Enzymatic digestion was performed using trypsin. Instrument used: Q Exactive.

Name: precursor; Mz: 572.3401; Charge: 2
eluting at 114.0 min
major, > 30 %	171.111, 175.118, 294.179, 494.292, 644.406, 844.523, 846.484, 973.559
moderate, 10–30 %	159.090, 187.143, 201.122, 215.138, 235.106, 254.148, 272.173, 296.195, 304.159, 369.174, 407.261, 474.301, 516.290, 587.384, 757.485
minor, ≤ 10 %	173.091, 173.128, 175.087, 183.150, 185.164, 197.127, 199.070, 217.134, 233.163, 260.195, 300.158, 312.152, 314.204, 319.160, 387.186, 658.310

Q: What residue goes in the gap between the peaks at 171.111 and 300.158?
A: Here the gap is 129.047, a match for glutamate (E) with its residue mass of 129.043.

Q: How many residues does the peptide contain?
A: 11 residues.

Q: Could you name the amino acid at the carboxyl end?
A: Arginine [R].

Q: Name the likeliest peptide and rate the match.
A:
* GIESIGLSVLR	0.99

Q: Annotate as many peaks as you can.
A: [(175.12, "y(1) +R"), (474.30, "y(4) +SVL"), (587.38, "y(5) +L"), (644.41, "y(6) +G"), (757.49, "y(7) +I"), (844.52, "y(8) +S"), (973.56, "y(9) +E"), (171.11, "b(2) +GI"), (300.16, "b(3) +E"), (387.19, "b(4) +S"), (369.17, "b(4)-H2O"), (173.13, "SI-CO internal"), (201.12, "SI internal")]

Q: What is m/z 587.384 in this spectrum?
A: m/z 587.384: y(5), the last 5 residues (LSVLR), charge 1+.

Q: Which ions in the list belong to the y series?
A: y1, y4, y5, y6, y7, y8 and y9.

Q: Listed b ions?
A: b2, b3 and b4.